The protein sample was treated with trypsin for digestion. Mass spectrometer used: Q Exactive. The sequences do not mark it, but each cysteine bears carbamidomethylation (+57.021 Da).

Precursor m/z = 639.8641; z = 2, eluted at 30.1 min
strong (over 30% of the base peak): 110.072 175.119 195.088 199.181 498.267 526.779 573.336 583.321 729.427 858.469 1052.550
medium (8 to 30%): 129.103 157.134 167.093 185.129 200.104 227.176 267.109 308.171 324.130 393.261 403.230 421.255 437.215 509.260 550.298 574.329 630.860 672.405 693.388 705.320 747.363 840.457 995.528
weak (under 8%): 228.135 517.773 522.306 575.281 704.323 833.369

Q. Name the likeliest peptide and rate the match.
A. ILGHEGVGIVER (firm, 99%)

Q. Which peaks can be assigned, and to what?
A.
mz,ion
110.07,imm H
167.09,int GH-28
175.12,y1
195.09,int GH
199.18,a2
227.18,b2
267.11,int HE
308.17,int LGH
324.13,int GHE
393.26,a4
403.23,y3
421.26,b4
437.22,int LGHE
498.27,y9^2+
517.77,y10-18^2+
522.31,a5
526.78,y10^2+
550.30,b5
573.34,y5
583.32,y11^2+
630.86,prec-18^2+
672.41,y6
729.43,y7
840.46,y8-18
858.47,y8
995.53,y9
1052.55,y10

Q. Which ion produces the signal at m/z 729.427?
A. Peak m/z 729.427 -> y7: the last 7 residues (GVGIVER), charge 1+.